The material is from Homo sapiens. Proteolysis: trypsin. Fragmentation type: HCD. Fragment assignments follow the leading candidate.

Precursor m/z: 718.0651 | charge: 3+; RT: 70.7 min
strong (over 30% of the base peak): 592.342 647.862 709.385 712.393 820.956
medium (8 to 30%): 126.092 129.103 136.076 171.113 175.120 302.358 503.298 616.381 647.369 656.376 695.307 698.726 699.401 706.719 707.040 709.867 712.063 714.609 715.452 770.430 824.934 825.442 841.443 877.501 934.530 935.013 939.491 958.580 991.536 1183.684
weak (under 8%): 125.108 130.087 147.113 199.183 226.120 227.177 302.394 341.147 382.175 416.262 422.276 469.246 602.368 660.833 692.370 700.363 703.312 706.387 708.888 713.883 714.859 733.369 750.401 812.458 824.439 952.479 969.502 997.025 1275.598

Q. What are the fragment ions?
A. 712.393 -> precursor-NH3(3+), 820.956 -> y15(2+), 647.862 -> y12-NH3(2+), 592.342 -> y11(2+), 709.385 -> b6-NH3, 616.381 -> y6, 715.452 -> y7, 647.369 -> y12-H2O(2+), 934.530 -> y17(2+), 841.443 -> b7, 991.536 -> y18(2+), 656.376 -> y12(2+), 877.501 -> y16(2+), 503.298 -> y5, 712.063 -> precursor-H2O(3+), 175.120 -> y1, 171.113 -> b1, 825.442 -> b14(2+), 1183.684 -> y11, 770.430 -> y14(2+), 958.580 -> y9, 969.502 -> b8, 713.883 -> y13(2+), 226.120 -> int(QP), 382.175 -> b3-NH3, 422.276 -> y8(2+), 341.147 -> int(DQP), 469.246 -> int(PQDK), 416.262 -> y4, 952.479 -> b8-NH3

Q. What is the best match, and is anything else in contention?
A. {"[Acetyl]-KNNLTLDQPQDKVISGIAR": 0.99}

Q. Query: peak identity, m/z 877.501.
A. m/z 877.501 = y16(2+); the last 16 residues (LTLDQPQDKVISGIAR), charge 2+.

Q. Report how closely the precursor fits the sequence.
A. theoretical_mz=718.0622; error=+4.0 ppm.

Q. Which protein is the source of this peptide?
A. TRAF family member-associated NF-kappa-B activator (TANK, Q92844), residues 86 to 104.

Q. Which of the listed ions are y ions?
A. y1, y4, y5, y6, y7, y8, y9, y11, y12, y13, y14, y15, y16, y17 and y18.